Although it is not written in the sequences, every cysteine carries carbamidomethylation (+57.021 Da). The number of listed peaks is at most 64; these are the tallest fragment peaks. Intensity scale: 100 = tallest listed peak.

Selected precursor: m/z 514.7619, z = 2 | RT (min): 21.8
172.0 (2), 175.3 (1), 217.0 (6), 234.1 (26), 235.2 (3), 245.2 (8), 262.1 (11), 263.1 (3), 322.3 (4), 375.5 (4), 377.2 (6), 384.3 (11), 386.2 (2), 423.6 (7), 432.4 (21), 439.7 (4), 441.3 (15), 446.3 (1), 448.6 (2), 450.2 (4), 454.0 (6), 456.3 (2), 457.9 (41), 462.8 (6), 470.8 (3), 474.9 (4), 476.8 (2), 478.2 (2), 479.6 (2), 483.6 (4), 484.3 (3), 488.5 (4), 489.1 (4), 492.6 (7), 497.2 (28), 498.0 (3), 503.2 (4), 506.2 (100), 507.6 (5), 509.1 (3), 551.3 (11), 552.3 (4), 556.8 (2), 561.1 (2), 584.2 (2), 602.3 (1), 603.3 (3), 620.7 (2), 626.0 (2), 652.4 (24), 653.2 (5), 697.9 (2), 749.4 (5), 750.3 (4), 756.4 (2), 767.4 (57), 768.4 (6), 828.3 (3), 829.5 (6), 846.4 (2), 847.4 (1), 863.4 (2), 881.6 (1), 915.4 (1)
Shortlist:
1. NFDTTKRF | 99%
Modified residues: none | Calculated mass: 1027.5087 Da | Error: +0.5 ppm | Share of listed intensity explained: 46% | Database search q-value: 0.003 | Species: Homo sapiens | Measured neutral mass: 1027.509 Da | Residues the ladder does not order: R7-F8
What each peak is:
y2+: 322.3
y3+: 450.2
y4+: 551.3
y5+: 652.4
y6+: 767.4
y6++: 384.3
y7++: 457.9
b2+: 262.1
b3+: 377.2
b4+: 478.2
y6-H2O+: 749.4
b2-NH3+: 245.2
b7-NH3+: 846.4
a2+: 234.1
y3-H2O+ or b7++: 432.4
y4+ isotope: 552.3
y6+ isotope: 768.4
b7-NH3+ isotope: 847.4

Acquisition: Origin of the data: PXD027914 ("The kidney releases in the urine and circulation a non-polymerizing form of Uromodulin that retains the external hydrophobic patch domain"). Sample source (organism): Homo sapiens. Experimental condition: method: Orbitrap Fusion Lumos, chymotrypsin digest, CID. The proteins were cleaved with chymotrypsin. Ion dissociation was performed by CID. The fragment scans are low resolution (about ±0.5 m/z).